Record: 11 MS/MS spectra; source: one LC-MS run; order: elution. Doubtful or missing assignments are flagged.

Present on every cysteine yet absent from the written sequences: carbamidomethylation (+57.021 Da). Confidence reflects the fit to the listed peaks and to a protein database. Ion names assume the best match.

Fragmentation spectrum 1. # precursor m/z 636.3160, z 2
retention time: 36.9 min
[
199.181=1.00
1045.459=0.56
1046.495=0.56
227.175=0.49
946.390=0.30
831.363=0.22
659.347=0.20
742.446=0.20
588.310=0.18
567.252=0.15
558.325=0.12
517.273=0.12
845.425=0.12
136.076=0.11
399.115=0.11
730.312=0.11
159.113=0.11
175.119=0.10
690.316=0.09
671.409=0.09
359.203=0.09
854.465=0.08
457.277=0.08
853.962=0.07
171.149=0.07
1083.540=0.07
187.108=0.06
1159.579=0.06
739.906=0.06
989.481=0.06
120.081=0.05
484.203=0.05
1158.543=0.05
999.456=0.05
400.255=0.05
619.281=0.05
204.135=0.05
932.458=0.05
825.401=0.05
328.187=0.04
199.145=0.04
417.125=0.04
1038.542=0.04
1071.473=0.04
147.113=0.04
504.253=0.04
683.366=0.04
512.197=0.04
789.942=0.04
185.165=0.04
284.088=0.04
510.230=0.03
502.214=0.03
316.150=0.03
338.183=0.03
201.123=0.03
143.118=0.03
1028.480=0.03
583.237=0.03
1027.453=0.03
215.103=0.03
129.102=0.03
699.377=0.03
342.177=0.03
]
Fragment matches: 199.181 [a2], 1045.459 [y9], 227.175 [b2], 946.390 [y8], 831.363 [y7], 567.252 [y5], 136.076 [immonium Y], 730.312 [y6], 175.119 [y1], 187.108 [VD-CO internal], 1158.543 [y10], 328.187 [IVD internal], 510.230 [y4], 316.150 [VDT internal], 1027.453 [y9-H2O], 215.103 [VD internal]
Possible peptides:
1. IIVDTYGGYS[Formyl]R (confidence 0.85)
Mods: formylation on S10
Observed mass: 1270.617 Da
Stretches of unproven order: G8-S10

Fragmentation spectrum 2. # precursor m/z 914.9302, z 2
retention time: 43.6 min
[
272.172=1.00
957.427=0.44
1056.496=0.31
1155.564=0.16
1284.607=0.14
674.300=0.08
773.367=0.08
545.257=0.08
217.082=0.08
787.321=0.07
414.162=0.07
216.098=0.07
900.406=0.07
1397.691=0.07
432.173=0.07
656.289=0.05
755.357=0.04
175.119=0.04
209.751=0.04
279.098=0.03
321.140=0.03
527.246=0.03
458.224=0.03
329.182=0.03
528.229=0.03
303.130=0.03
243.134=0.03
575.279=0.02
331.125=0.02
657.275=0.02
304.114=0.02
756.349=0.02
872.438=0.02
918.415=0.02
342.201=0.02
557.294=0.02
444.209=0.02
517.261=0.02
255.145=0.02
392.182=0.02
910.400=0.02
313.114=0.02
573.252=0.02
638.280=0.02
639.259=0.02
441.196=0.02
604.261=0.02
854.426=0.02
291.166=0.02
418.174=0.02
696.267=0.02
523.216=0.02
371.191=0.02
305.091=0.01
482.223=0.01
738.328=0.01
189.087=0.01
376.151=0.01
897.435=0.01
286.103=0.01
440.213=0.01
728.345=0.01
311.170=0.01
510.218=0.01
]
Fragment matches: 272.172 [y2], 957.427 [y9], 1056.496 [y10], 1155.564 [y11], 1284.607 [y12], 674.300 [b6], 773.367 [b7], 545.257 [b5], 217.082 [b2], 787.321 [y7], 414.162 [b4-H2O], 216.098 [SQ internal], 900.406 [y8], 1397.691 [y13], 432.173 [b4], 656.289 [b6-H2O], 755.357 [b7-H2O], 175.119 [y1], 527.246 [b5-H2O], 458.224 [SQLE internal], 329.182 [SQL internal], 528.229 [b5-NH3], 243.134 [LE internal], 575.279 [y5], 331.125 [DSQ internal], 657.275 [b6-NH3], 304.114 [b3], 872.438 [b8], 342.201 [LEV internal], 444.209 [DSQL internal], 517.261 [a5], 255.145 [y2-NH3], 313.114 [DSQ-H2O internal], 854.426 [b8-H2O], 371.191 [QLE internal], 189.087 [a2], 286.103 [b3-H2O], 311.170 [SQL-H2O internal]
Possible peptides:
1. TDSQLEVVGIN[Ammonia-loss]DTSDPR (confidence 0.75)
Observed mass: 1827.846 Da

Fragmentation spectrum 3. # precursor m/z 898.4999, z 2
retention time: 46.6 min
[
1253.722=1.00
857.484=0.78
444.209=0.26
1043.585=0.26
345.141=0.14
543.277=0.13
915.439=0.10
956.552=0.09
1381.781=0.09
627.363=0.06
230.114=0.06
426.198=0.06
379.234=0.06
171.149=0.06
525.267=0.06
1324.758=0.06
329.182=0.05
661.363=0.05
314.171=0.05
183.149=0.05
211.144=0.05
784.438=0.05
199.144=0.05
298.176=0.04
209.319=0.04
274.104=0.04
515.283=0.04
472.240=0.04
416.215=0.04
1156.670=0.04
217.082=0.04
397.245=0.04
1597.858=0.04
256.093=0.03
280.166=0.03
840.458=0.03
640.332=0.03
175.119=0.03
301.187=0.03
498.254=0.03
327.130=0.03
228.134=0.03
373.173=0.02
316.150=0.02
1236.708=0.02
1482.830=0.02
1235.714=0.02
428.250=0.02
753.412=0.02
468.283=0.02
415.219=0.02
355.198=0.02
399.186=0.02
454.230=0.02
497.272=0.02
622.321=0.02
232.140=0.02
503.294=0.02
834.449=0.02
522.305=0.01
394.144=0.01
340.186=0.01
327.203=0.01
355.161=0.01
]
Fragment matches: 1253.722 [y13], 857.484 [y9], 1043.585 [y11], 345.141 [DTGA internal], 543.277 [b6], 956.552 [y10], 1381.781 [y15], 627.363 [y13++], 230.114 [TGA internal], 171.149 [a2], 525.267 [b6-H2O], 1324.758 [y14], 329.182 [GTLG internal], 661.363 [y7], 314.171 [b3], 183.149 [PI-CO internal], 211.144 [PI internal], 199.144 [b2], 298.176 [PIS internal], 274.104 [DTG internal], 515.283 [a6], 472.240 [b5], 1156.670 [y12], 217.082 [DT internal], 397.245 [PISV internal], 1597.858 [y17], 256.093 [DTG-H2O internal], 280.166 [PIS-H2O internal], 640.332 [b7], 175.119 [y1], 373.173 [VDTG internal], 316.150 [VDT internal], 1236.708 [y13-H2O isotope], 1482.830 [y16], 1235.714 [y13-H2O], 753.412 [b8], 415.219 [b4], 355.198 [PVGT internal], 454.230 [b5-H2O], 622.321 [b7-H2O], 232.140 [y2], 503.294 [y5]
Possible peptides:
1. VVDTGAPISVPVGTGTLGR (confidence 0.99)
Mods: none
Observed mass: 1794.985 Da
Stretches of unproven order: P11-V12, G13-T14, G15-L17

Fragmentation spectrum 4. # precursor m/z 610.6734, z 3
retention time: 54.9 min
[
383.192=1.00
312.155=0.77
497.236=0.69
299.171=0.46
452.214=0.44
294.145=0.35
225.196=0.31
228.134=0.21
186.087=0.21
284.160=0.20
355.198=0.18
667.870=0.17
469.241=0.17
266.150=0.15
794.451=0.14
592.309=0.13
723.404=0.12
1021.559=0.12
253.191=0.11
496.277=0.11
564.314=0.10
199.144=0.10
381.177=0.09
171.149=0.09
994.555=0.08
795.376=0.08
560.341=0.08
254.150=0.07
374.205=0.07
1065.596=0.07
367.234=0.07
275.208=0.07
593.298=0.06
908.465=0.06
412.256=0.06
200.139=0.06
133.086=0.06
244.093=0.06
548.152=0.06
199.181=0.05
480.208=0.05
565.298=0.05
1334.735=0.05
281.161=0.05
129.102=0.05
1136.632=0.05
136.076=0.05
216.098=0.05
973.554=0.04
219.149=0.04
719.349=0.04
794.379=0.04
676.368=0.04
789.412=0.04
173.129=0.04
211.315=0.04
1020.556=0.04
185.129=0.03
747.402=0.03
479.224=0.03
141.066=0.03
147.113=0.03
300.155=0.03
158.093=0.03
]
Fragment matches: 225.196 [a2], 667.870 [y13++], 723.404 [y6], 253.191 [b2], 496.277 [b4], 994.555 [y9], 560.341 [y5], 1065.596 [y10], 367.234 [b3], 275.208 [y2], 1334.735 [y13], 129.102 [y1-H2O], 1136.632 [y11], 136.076 [immonium Y], 676.368 [b6-H2O], 789.412 [y15++], 747.402 [b7-H2O], 147.113 [y1]
Possible peptides:
1. [Delta:H(2)C(2)]-IINEPTAASLAYGLDKK (confidence 0.85)
Mods: an acetaldehyde adduct on the N-terminus
Observed mass: 1828.998 Da
Stretches of unproven order: I1-I2, P5-T6, S9-A11, G13-D15

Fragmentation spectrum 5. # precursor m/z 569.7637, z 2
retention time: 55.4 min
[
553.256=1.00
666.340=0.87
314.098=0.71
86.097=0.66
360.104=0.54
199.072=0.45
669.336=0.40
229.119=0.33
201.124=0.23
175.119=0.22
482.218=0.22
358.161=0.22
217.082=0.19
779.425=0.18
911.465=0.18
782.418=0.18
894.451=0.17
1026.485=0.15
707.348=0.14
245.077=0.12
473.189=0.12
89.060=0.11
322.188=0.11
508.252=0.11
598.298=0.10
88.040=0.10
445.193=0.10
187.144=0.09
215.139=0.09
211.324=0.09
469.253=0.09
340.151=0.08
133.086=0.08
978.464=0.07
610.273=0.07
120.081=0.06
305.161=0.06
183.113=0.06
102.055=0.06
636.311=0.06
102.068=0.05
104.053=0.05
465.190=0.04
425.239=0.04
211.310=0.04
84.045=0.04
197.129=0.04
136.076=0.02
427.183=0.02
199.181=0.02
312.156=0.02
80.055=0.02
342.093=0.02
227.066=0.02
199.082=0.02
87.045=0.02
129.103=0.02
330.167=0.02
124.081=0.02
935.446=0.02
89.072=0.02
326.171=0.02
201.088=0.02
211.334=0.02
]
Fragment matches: 553.256 [y4], 666.340 [y5], 86.097 [immonium L/I], 360.104 [b3], 229.119 [DL internal], 201.124 [DL-CO internal], 175.119 [y1], 482.218 [y3], 217.082 [a2], 779.425 [y6], 894.451 [y7], 245.077 [b2], 473.189 [b4], 322.188 [y2], 88.040 [immonium D], 445.193 [a4], 978.464 [y8-NH3], 120.081 [immonium F], 305.161 [y2-NH3], 465.190 [y3-NH3], 312.156 [TDL-H2O internal], 342.093 [b3-H2O], 227.066 [b2-H2O], 330.167 [TDL internal]
Possible peptides:
1. [Formyl]-DTDLLACFR (confidence 0.60)
2. DT[Formyl]DLLACFR (confidence 0.30)
Observed mass: 1137.513 Da

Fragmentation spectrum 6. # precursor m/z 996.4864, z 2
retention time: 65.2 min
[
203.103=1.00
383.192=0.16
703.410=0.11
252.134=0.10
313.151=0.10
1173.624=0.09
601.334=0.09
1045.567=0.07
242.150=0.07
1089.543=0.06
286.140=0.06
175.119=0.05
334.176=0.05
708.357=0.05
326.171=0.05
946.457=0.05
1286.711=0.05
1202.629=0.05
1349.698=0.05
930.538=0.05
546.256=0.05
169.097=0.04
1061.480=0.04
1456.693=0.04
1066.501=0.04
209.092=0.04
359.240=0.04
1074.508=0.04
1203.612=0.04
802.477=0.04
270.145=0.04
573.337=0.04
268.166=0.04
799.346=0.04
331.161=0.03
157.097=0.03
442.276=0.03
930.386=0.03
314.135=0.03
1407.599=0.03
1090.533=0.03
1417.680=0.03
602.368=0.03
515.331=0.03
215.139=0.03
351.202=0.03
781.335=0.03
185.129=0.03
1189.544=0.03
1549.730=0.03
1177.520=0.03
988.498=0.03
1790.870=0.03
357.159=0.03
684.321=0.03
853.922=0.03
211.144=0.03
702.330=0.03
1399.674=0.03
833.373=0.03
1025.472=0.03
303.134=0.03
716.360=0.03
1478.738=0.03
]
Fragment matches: 203.103 [y2], 383.192 [PAVD internal], 313.151 [y3-H2O], 601.334 [b6], 286.140 [AVD internal], 334.176 [b3], 326.171 [DPL internal], 573.337 [a6], 268.166 [PAV internal], 331.161 [y3], 314.135 [y3-NH3], 1417.680 [b14], 1399.674 [b14-H2O], 716.360 [b7]
Possible peptides:
1. GIYPAVDPLDSTSTMLQPS (confidence 0.90)
Mods: none
Observed mass: 1990.958 Da
Stretches of unproven order: G1-Y3, P4-V6, P8-T14, M15-L16, P18-S19

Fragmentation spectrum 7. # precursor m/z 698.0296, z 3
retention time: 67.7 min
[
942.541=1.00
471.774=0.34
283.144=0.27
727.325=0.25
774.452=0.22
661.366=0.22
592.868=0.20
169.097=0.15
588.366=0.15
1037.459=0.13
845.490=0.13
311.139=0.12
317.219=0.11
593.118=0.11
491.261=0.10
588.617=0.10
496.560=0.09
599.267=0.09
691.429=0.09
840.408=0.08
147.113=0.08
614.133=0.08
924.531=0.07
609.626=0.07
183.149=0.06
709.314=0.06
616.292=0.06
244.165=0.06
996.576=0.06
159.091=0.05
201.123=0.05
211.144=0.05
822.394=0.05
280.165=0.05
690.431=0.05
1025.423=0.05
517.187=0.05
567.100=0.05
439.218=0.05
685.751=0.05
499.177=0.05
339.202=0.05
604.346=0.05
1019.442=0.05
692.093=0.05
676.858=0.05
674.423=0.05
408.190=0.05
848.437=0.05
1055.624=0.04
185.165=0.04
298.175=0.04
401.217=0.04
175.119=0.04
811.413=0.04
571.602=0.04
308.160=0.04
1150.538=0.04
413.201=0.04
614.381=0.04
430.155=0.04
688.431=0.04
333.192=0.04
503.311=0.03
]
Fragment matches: 942.541 [y9], 471.774 [y9++], 283.144 [a2], 774.452 [y7], 661.366 [y6], 169.097 [PA internal], 1037.459 [b9], 845.490 [y8], 311.139 [b2], 491.261 [y4], 599.267 [PLSN[Deamidated]GE internal], 147.113 [y1], 924.531 [y9-H2O], 183.149 [PL-CO internal], 159.091 [immonium W], 201.123 [LS internal], 211.144 [PL internal], 280.165 [PLS-H2O internal], 339.202 [QIP internal], 604.346 [y5], 1019.442 [b9-H2O], 676.858 [y13-NH3++], 408.190 [b3], 1055.624 [y10], 298.175 [PLS internal], 1150.538 [b10], 413.201 [PLSN[Deamidated] internal], 430.155 [N[Deamidated]GEQ internal], 333.192 [y2]
Possible peptides:
1. YFPLSN[Deamidated]GEQIPALGLGTWK (confidence 0.90)
Mods: deamidation on N6
Observed mass: 2091.067 Da
Stretches of unproven order: Y1-F2, L4-Q9, G16-T17

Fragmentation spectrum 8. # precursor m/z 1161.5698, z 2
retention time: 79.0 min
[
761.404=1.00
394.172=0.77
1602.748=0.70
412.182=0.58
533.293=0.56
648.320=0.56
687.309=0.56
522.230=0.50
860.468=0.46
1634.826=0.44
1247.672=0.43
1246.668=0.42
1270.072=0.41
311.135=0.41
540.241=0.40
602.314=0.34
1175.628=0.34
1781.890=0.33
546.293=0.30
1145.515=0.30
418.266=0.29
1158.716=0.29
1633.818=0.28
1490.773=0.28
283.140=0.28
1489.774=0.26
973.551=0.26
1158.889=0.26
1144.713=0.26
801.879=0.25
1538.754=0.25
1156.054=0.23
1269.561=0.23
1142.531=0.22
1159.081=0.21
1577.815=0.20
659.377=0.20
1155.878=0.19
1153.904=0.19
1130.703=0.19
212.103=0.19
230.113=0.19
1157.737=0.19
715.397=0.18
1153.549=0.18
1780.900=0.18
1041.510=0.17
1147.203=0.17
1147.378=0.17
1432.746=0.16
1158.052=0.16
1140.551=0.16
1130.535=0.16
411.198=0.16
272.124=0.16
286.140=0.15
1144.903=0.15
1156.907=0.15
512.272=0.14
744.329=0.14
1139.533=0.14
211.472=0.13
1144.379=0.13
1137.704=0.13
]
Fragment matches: 761.404 [y7], 412.182 [b5-NH3], 533.293 [y5], 648.320 [y6], 687.309 [b7-H2O], 860.468 [y8], 311.135 [b4-NH3], 540.241 [b6-H2O], 418.266 [y4], 973.551 [y9], 212.103 [GAT-H2O internal], 230.113 [GAT internal], 411.198 [b5-H2O], 744.329 [b8-H2O]
Possible peptides:
1. QAGATQ[Deamidated]FGSGWAWLVLDN[Deamidated]GTLK (confidence 0.55)
2. Q[Deamidated]AGATQFGSGWAWLVLDN[Deamidated]GTLK (confidence 0.15)
3. QAGATQFGSGWAWLVLDN[Deamidated]GTLK selected as M+1 (confidence 0.05)
Observed mass: 2321.125 Da

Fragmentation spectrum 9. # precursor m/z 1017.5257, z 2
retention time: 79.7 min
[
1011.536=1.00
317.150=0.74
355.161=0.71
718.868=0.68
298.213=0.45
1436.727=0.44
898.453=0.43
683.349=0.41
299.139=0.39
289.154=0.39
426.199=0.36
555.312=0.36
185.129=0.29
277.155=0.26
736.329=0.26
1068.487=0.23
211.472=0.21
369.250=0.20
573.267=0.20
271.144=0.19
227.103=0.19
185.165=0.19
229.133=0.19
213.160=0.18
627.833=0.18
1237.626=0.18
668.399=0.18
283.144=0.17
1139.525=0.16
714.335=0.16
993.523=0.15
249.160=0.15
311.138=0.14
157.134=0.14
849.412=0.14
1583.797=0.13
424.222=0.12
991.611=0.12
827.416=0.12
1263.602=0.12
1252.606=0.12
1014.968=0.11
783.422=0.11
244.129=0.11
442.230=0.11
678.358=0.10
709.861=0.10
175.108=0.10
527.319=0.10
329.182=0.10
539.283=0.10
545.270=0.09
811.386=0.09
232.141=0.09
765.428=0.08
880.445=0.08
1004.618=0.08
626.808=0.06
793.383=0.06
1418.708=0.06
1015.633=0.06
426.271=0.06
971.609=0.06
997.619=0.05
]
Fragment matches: 1011.536 [b10], 355.161 [PEQ internal], 298.213 [b3], 1436.727 [b14], 898.453 [b9], 426.199 [PEQA internal], 555.312 [b6], 185.129 [b2], 736.329 [PEQAFY internal], 369.250 [b4], 573.267 [PEQAF internal], 1237.626 [b12], 668.399 [b7], 993.523 [b10-H2O], 157.134 [a2], 1583.797 [b15], 424.222 [FYL internal], 783.422 [b8], 175.108 [y2], 527.319 [a6], 880.445 [b9-H2O], 1418.708 [b14-H2O], 426.271 [b5]
Possible peptides:
1. AILAGELDDLPEQAFYLVG (confidence 0.99)
Mods: none
Observed mass: 2033.037 Da
Stretches of unproven order: A1-I2, P11-E12, Q13-A14, Y16-L17, V18-G19

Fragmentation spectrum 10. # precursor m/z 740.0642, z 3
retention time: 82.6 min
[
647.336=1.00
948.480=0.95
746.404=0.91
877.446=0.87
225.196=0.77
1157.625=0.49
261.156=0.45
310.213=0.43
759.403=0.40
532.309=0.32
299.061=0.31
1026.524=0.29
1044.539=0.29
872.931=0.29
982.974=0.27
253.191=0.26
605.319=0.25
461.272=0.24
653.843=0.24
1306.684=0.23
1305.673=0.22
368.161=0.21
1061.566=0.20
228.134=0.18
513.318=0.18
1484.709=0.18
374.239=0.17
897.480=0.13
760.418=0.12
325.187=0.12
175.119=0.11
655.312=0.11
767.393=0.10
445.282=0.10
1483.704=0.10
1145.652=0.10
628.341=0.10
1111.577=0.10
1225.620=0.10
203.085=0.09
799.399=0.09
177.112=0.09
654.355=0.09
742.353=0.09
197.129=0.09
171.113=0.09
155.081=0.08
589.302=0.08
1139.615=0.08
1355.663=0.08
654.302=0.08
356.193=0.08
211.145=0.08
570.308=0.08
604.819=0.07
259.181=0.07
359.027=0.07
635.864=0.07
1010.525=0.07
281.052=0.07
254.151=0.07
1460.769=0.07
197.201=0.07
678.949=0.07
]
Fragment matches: 647.336 [y7], 948.480 [y10], 746.404 [y8], 877.446 [y9], 1157.625 [b11], 261.156 [y3], 759.403 [b7], 532.309 [y6], 1026.524 [b10-H2O], 1044.539 [b10], 461.272 [y5], 1061.566 [y11], 228.134 [VQ internal], 374.239 [y4], 325.187 [QVP internal], 203.085 [AM internal], 197.129 [VP internal], 171.113 [b2], 1139.615 [b11-H2O]
Possible peptides:
1. GIN[Deamidated]FVQVPTSLLAMVDASIGGK (confidence 0.85)
2. GINFVQ[Deamidated]VPTSLLAMVDASIGGK (confidence 0.10)
Mods: deamidation on N3
Observed mass: 2217.171 Da
Stretches of unproven order: G1-I2, N3-V7, P8-S10, G20-K22

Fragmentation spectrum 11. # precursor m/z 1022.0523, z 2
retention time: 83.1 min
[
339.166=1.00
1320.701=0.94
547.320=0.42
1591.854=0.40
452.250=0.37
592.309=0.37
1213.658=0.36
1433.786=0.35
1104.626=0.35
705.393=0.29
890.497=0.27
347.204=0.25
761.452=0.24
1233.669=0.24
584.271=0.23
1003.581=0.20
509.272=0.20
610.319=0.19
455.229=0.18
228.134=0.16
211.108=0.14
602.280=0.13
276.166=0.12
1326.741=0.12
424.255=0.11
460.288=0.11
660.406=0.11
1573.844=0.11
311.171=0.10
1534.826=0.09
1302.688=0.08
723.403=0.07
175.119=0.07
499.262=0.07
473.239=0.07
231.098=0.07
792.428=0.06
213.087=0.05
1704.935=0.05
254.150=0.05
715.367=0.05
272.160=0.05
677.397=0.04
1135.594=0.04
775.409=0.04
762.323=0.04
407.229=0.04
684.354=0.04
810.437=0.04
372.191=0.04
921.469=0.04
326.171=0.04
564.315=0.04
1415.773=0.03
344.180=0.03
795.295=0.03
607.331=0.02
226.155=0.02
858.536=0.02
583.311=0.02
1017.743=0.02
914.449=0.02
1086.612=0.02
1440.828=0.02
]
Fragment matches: 339.166 [b3], 1320.701 [y12], 547.320 [y5], 1591.854 [y15], 452.250 [b4], 592.309 [b6-H2O], 1433.786 [y13], 1104.626 [y10], 705.393 [b7-H2O], 890.497 [y8], 347.204 [y3], 761.452 [y7], 1233.669 [y11], 1003.581 [y9], 509.272 [b5], 610.319 [b6], 228.134 [b2], 211.108 [b2-NH3], 276.166 [y2], 424.255 [a4], 460.288 [y4], 660.406 [y6], 1573.844 [y15-H2O], 311.171 [a3], 1534.826 [y14], 1302.688 [y12-H2O], 723.403 [b7], 175.119 [y1], 231.098 [ET internal], 792.428 [b8-H2O], 213.087 [ET-H2O internal], 1704.935 [y16], 254.150 [IGT-H2O internal], 272.160 [IGT internal], 1135.594 [b11-H2O], 810.437 [b8], 921.469 [b9-H2O], 326.171 [ETL-H2O internal], 1415.773 [y13-H2O], 344.180 [ETL internal], 1086.612 [y10-H2O]
Possible peptides:
1. LNQ[Ammonia-loss]IGTLSETLETISLATR (confidence 0.40)
2. LN[Ammonia-loss]QIGTLSETLETISLATR (confidence 0.35)
Observed mass: 2042.090 Da

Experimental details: Sample origin: Synechocystis sp. PCC 6803 substr. GT-I. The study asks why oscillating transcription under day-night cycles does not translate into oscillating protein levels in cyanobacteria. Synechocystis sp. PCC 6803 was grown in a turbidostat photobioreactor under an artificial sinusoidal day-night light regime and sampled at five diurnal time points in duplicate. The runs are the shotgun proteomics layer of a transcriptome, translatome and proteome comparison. Bead-beating lysis in 8 M urea/TEAB, DTT/CAA reduction-alkylation, Lys-C then trypsin digestion, C18 Sep-Pak cleanup; nanoLC on 50 cm C18 column, 90 min gradient, Q Exactive HF data-dependent Top 8 acquisition. The sample: strain: PCC 6803 substrain GT-I; material: cells; medium: BG-11; setting: turbidostat photobioreactor, artificial day-night light regime, 7% CO2. The digest was prepared with trypsin. Measured on Q Exactive HF (HCD).